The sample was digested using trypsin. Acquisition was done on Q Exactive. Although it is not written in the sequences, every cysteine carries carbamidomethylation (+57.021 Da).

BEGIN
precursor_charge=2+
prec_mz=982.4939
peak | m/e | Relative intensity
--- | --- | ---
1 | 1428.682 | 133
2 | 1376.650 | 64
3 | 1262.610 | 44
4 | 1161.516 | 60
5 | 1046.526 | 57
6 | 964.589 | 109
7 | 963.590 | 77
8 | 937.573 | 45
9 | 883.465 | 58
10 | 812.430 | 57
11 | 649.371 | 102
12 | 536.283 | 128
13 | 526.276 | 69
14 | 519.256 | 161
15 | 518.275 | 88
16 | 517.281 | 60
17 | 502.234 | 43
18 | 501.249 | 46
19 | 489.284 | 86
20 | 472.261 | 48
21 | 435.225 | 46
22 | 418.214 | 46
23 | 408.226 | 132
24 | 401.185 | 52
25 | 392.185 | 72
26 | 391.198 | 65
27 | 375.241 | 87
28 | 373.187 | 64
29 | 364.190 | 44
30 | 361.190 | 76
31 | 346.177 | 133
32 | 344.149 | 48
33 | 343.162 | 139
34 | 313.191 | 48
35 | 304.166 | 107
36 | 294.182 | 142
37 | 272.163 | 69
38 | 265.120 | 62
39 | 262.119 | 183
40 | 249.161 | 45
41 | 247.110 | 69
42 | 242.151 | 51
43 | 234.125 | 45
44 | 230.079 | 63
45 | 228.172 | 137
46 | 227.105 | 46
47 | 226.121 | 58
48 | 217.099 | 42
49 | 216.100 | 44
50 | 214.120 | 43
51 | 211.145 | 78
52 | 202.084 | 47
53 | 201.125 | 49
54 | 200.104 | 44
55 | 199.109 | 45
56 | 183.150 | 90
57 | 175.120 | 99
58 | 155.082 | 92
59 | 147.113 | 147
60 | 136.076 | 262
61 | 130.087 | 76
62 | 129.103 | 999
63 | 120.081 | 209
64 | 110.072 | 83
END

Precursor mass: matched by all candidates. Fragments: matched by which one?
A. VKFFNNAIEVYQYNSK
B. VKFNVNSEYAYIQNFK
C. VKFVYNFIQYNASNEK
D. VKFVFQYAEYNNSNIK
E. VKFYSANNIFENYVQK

Choice B, VKFNVNSEYAYIQNFK. Compare the matched b and y ions: 3 for A, 13 for B, 3 for C, 3 for D and 3 for E.

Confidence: 0.99
Fragment assignments:
| m/z | ion |
|---|---|
| 120.08 | immonium F |
| 129.10 | y1-H2O |
| 130.09 | y1-NH3 |
| 136.08 | immonium Y |
| 147.11 | y1 |
| 211.15 | b2-NH3 |
| 228.17 | b2 |
| 294.18 | y2 |
| 361.19 | int(FNV) |
| 375.24 | b3 |
| 391.20 | y3-NH3 |
| 408.23 | y3 |
| 472.26 | b4-NH3 |
| 489.28 | b4 |
| 518.28 | y4-H2O |
| 519.26 | y4-NH3 |
| 536.28 | y4 |
| 649.37 | y5 |
| 812.43 | y6 |
| 883.47 | y7 |
| 1046.53 | y8 |
| 1262.61 | y10 |
| 1376.65 | y11 |